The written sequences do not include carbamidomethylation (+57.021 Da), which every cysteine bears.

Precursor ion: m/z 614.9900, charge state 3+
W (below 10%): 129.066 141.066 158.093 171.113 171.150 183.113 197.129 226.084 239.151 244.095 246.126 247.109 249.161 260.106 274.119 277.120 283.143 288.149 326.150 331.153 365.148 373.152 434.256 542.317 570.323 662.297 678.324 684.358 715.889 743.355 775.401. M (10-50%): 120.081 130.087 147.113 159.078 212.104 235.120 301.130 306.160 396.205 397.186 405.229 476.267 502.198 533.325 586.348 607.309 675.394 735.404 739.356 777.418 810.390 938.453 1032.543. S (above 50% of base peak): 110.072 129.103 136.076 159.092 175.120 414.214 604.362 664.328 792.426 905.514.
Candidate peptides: no reliable match
Observed mass: 1841.948 Da

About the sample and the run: Material from Homo sapiens was analysed. MS/MS fragmentation: HCD.